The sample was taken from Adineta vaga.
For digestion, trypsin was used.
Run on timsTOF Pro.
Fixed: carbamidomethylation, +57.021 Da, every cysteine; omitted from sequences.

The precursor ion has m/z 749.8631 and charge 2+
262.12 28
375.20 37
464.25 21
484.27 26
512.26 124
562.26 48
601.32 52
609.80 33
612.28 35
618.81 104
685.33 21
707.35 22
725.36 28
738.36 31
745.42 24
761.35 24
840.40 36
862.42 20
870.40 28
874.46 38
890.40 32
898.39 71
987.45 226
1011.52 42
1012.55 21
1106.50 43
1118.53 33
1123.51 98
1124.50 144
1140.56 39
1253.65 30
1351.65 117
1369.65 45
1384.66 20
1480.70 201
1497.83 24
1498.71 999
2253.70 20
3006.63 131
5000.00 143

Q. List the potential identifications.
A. NFIHPECPRLES (confidence 99%)

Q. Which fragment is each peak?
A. precursor (1498.71), y8 (987.45), y9 (1124.50), b4 (512.26), b7 (898.39), y5 (601.32), y9-H2O (1106.50), b3 (375.20), y7 (890.40), b6 (738.36), b2 (262.12), y6 (761.35), y11 (1384.66)

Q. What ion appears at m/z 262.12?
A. m/z 262.12, ion b2, the first 2 residues (NF), charge 1+.